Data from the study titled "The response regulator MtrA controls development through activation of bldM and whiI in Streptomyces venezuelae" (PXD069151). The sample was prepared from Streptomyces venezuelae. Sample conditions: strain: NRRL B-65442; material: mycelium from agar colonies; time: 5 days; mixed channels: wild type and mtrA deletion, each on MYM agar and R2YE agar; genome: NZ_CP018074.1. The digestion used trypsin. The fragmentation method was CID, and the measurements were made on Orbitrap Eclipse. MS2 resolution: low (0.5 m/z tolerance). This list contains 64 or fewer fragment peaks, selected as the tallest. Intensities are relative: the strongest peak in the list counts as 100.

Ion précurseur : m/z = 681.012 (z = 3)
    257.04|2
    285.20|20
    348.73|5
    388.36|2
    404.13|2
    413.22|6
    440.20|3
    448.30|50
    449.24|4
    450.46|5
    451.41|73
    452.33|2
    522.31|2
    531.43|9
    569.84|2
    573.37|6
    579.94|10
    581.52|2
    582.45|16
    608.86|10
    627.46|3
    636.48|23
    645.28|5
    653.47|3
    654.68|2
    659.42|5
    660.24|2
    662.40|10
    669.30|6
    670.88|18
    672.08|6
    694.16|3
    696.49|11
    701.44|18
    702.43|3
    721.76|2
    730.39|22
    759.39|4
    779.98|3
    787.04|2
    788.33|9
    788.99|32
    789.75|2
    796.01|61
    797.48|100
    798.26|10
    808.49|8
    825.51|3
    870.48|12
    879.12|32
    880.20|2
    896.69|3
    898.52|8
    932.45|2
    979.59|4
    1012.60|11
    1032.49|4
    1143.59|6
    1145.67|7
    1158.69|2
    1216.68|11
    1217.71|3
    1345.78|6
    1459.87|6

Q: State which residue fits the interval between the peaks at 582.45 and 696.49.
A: The gap comes to 114.04. The residue that fits is asparagine (N), residue mass 114.04.

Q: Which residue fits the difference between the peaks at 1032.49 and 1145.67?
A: The gap equals 113.18 and corresponds to leucine or isoleucine (L/I), which has a residue mass of 113.08.

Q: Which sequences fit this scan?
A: NGLYPGVSDELAENMK[TMTpro] [firm, 99%]

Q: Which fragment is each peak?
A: y1 451.41, y2 582.45, y3 696.49, y4 825.51, y5 896.69, y8++ 627.46, y9++ 670.88, y12++ 797.48, y13++ 879.12, b3 285.20, b4 448.30, b7 701.44, b10 1032.49, b11 1145.67, b11++ 573.37, b12 1216.68, b12++ 608.86, b13 1345.78, b14 1459.87, b14++ 730.39, b15++ 796.01, y4-NH3 808.49, b15-H2O++ 787.04, b4 isotope 449.24, b7 isotope 702.43, b12 isotope 1217.71

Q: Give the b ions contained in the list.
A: b3, b4, b7, b10, b11, b12, b13, b14 and b15.

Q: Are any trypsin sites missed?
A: Missed cleavages: none.

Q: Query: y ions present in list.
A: y1, y2, y3, y4, y5, y8, y9, y12 and y13.

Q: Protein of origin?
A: Xaa-Pro aminopeptidase (DEJ46_19355, A0A5P2ATS3), residues 24 to 39; number of other genes with the same peptide: 1.